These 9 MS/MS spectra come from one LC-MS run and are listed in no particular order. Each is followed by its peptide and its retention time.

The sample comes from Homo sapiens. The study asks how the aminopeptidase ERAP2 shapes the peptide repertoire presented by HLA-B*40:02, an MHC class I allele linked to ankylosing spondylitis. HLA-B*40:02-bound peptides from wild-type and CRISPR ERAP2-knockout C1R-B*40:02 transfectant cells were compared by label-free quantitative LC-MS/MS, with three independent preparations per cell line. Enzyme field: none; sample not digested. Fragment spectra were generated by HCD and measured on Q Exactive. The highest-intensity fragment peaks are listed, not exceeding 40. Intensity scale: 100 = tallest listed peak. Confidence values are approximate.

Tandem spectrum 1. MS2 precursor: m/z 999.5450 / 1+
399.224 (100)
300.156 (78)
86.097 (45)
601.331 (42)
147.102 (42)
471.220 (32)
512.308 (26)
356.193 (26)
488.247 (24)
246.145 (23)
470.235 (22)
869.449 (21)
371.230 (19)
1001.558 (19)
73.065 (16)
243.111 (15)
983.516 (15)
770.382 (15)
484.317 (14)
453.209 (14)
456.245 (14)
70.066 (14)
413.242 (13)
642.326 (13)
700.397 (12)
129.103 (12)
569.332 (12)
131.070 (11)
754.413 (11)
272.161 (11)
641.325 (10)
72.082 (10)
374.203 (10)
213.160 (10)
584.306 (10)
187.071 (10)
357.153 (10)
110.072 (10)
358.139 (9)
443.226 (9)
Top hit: GEIVIGGQNI (99%)
Peak labels: [(246.145, "y2"), (374.203, "y3"), (488.247, "y5"), (601.331, "y6"), (700.397, "y7"), (187.071, "b2"), (300.156, "b3"), (399.224, "b4"), (512.308, "b5"), (569.332, "b6"), (754.413, "b8"), (356.193, "y3-H2O"), (471.220, "y5-NH3"), (584.306, "y6-NH3"), (272.161, "a3"), (371.230, "a4"), (484.317, "a5"), (213.160, "internal-IV"), (243.111, "internal-QN"), (357.153, "internal-GGQN"), (72.082, "immonium V"), (86.097, "immonium L/I")]
tR = 74.6 min

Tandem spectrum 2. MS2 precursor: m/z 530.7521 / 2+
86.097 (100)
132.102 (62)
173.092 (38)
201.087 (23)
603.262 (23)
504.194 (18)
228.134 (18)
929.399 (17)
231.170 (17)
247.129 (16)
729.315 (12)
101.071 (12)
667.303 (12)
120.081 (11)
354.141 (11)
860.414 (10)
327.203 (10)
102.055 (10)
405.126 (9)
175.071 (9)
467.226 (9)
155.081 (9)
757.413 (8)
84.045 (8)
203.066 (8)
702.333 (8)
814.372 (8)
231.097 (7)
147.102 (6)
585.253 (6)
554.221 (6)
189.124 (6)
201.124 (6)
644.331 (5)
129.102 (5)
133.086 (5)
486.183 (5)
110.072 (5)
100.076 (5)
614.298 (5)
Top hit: AETDHLFDL (99%)
Peak labels: [(132.102, "y1"), (247.129, "y2"), (860.414, "y7"), (201.087, "b2"), (554.221, "b5"), (667.303, "b6"), (814.372, "b7"), (929.399, "b8"), (173.092, "a2"), (231.097, "internal-ET"), (354.141, "internal-TDH"), (467.226, "internal-TDHL"), (84.045, "immonium E-H2O"), (86.097, "immonium L/I"), (102.055, "immonium E"), (110.072, "immonium H"), (120.081, "immonium F")]
tR = 82.3 min

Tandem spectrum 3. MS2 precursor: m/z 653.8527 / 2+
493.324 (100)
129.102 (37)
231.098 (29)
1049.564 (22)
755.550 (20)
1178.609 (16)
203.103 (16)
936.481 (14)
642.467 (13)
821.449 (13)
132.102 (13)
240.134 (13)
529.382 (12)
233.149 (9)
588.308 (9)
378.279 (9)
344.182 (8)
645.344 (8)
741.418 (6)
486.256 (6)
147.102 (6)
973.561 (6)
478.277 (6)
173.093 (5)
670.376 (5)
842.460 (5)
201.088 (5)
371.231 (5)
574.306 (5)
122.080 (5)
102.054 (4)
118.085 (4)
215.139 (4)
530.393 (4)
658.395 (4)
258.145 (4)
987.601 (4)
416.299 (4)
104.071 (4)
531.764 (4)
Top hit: KEIDYQRELL (99%)
Peak labels: [(132.102, "y1"), (658.395, "y5"), (821.449, "y6"), (936.481, "y7"), (1049.564, "y8"), (1178.609, "y9"), (258.145, "b2"), (371.231, "b3"), (486.256, "b4"), (531.764, "b8(2+)"), (588.308, "b9(2+)"), (240.134, "b2-H2O"), (645.344, "p-NH3(2+)"), (102.054, "immonium E")]
tR = 58.7 min

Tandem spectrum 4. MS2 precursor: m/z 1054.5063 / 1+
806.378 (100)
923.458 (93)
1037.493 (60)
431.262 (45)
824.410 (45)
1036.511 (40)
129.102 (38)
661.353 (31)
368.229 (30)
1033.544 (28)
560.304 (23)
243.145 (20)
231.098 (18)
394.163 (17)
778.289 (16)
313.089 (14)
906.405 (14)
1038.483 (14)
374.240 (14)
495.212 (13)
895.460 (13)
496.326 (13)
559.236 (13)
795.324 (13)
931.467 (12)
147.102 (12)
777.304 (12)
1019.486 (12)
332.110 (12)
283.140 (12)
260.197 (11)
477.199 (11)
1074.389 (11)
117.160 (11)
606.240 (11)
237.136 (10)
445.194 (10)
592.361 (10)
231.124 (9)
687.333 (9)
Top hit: TEYTEGNKL (99%)
Peak labels: [(260.197, "y2"), (374.240, "y3"), (431.262, "y4"), (560.304, "y5"), (661.353, "y6"), (824.410, "y7"), (231.098, "b2"), (394.163, "b3"), (495.212, "b4"), (795.324, "b7"), (477.199, "b4-H2O"), (606.240, "b5-H2O"), (777.304, "b7-H2O"), (778.289, "b7-NH3"), (243.145, "internal-NK")]
Likely also present: SEDLNKHVL [z=1] - b3 332.110, y3 368.229, b4 445.194, y4 496.326, b5 559.236, b6 687.333, b8 923.458
tR = 37.5 min

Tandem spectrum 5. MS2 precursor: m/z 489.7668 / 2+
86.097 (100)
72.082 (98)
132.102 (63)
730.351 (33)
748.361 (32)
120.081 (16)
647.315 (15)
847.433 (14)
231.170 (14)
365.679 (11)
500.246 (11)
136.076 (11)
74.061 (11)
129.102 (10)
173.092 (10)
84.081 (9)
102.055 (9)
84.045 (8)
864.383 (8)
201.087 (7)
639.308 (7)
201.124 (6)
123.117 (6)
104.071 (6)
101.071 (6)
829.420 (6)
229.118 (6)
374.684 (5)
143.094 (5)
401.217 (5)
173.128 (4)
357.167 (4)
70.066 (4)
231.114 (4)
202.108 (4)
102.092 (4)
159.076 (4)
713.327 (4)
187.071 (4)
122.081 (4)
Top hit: KENGAFTVL (99%)
Peak labels: [(132.102, "y1"), (231.170, "y2"), (500.246, "b5"), (647.315, "b6"), (748.361, "b7"), (374.684, "b7(2+)"), (847.433, "b8"), (730.351, "b7-H2O"), (365.679, "b7-H2O(2+)"), (829.420, "b8-H2O"), (173.128, "internal-TV-CO"), (201.124, "internal-TV"), (72.082, "immonium V"), (74.061, "immonium T"), (84.045, "immonium E-H2O"), (84.081, "immonium K-NH3"), (86.097, "immonium L/I"), (102.055, "immonium E"), (120.081, "immonium F")]
tR = 63.8 min

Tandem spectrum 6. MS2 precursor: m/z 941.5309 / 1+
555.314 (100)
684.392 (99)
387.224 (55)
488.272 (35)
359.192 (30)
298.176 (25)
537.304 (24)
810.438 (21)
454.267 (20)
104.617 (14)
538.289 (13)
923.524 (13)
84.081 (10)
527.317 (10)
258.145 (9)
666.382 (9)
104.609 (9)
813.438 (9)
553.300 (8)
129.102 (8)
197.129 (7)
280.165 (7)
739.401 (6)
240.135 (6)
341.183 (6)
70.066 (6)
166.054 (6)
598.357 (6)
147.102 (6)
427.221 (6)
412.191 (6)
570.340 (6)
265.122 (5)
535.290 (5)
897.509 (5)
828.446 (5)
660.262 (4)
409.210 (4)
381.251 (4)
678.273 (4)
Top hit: KEPVTPSAL (99%)
Peak labels: [(387.224, "y4"), (488.272, "y5"), (684.392, "y7"), (813.438, "y8"), (258.145, "b2"), (454.267, "b4"), (555.314, "b5"), (739.401, "b7"), (810.438, "b8"), (666.382, "y7-H2O"), (537.304, "b5-H2O"), (538.289, "b5-NH3"), (527.317, "a5"), (923.524, "p-H2O"), (197.129, "internal-PV"), (280.165, "internal-PVT-H2O"), (298.176, "internal-PVT"), (427.221, "internal-EPVT"), (553.300, "internal-PVTPSA"), (70.066, "immonium P"), (84.081, "immonium K-NH3")]
tR = 45.2 min

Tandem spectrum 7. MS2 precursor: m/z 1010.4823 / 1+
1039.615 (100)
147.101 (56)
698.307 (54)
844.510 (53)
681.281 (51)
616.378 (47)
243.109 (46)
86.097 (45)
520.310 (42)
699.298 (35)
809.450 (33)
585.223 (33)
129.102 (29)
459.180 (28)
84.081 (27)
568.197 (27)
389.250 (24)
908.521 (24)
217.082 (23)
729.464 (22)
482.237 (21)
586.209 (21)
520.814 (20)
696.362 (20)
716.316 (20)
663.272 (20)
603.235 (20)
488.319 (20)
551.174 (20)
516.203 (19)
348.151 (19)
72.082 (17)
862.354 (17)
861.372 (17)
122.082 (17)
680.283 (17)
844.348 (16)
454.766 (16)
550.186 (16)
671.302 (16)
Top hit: SENQGSIYL (99%)
Peak labels: [(217.082, "b2"), (459.180, "b4"), (516.203, "b5"), (603.235, "b6"), (716.316, "b7"), (585.223, "b6-H2O"), (586.209, "b6-NH3"), (698.307, "b7-H2O"), (699.298, "b7-NH3"), (861.372, "b8-H2O"), (862.354, "b8-NH3"), (86.097, "immonium L/I")]
tR = 64.1 min

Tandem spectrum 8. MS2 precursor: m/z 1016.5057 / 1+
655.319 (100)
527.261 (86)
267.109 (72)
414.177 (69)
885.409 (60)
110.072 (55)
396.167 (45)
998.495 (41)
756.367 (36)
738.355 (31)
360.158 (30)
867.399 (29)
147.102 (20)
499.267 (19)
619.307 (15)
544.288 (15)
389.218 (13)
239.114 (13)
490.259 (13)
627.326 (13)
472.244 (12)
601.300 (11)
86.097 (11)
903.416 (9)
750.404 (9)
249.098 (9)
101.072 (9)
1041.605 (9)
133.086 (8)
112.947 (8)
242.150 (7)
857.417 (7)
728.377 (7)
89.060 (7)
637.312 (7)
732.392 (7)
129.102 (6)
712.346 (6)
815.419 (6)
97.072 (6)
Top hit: HEFLQTEI (99%)
Peak labels: [(750.404, "y6"), (267.109, "b2"), (414.177, "b3"), (527.261, "b4"), (655.319, "b5"), (756.367, "b6"), (885.409, "b7"), (472.244, "y4-H2O"), (732.392, "y6-H2O"), (637.312, "b5-H2O"), (738.355, "b6-H2O"), (867.399, "b7-H2O"), (239.114, "a2"), (499.267, "a4"), (627.326, "a5"), (728.377, "a6"), (857.417, "a7"), (998.495, "p-H2O"), (242.150, "internal-LQ"), (389.218, "internal-FLQ"), (86.097, "immonium L/I"), (101.072, "immonium Q"), (110.072, "immonium H")]
tR = 66.3 min

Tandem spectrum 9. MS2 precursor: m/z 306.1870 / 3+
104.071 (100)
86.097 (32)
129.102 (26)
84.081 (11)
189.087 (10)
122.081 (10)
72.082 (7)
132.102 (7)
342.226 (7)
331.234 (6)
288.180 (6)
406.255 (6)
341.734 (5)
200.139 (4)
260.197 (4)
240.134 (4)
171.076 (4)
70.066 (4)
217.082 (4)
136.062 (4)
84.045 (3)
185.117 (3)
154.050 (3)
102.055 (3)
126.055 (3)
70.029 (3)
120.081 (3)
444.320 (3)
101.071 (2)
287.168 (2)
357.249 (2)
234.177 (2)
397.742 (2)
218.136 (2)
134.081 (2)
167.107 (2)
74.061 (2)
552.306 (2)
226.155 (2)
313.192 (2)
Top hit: SEQKIAKL (99%)
Peak labels: [(132.102, "y1"), (260.197, "y2"), (331.234, "y3"), (444.320, "y4"), (217.082, "b2"), (342.226, "y6-NH3(2+)"), (406.255, "y7-H2O(2+)"), (189.087, "a2"), (84.045, "immonium E-H2O"), (84.081, "immonium K-NH3"), (86.097, "immonium L/I"), (101.071, "immonium Q"), (102.055, "immonium E")]
tR = 29.6 min